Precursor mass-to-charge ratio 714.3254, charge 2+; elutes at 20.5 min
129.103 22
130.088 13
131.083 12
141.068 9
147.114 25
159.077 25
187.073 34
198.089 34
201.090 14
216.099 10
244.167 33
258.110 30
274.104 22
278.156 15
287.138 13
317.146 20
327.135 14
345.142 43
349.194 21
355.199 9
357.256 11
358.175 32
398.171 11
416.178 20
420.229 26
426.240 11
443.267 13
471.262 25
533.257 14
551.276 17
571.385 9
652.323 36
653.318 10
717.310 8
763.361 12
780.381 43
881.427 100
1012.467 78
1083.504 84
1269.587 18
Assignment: ASGEAMTQTMAAMK
Match confidence: 0.99
Molecular formula: C56H98N16O21S3 | Theoretical neutral mass: 1426.6255 Da | Matched intensity: 83% | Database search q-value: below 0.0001 | Neutral mass: 1426.636 Da | Stretches of unproven order: A1-S2
Fragment assignments: 129.103 [y1-H2O]; 130.088 [y1-NH3]; 131.083 [a2]; 141.068 [b2-H2O]; 147.114 [y1]; 159.077 [b2]; 187.073 [internal GE]; 198.089 [b3-H2O]; 201.090 [internal EA]; 216.099 [b3]; 258.110 [internal GEA]; 274.104 [internal SGE]; 278.156 [y2]; 317.146 [a4]; 327.135 [b4-H2O]; 345.142 [b4]; 349.194 [y3]; 398.171 [b5-H2O]; 416.178 [b5]; 420.229 [y4]; 533.257 [y10-H2O 2+]; 551.276 [y5]; 652.323 [y6]; 763.361 [y7-NH3]; 780.381 [y7]; 881.427 [y8]; 1012.467 [y9]; 1083.504 [y10]; 1269.587 [y12]

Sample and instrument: The sample: material: cells; genotype: wild type; treatment: electron donor: ethanol; dose: 20 mM; medium: sulfate basal medium with cobalt and vitamin B12; time: mid-exponential phase. The peptides come from proteins digested with trypsin. The fragmentation method was HCD, and the measurements were made on Orbitrap Exploris 480.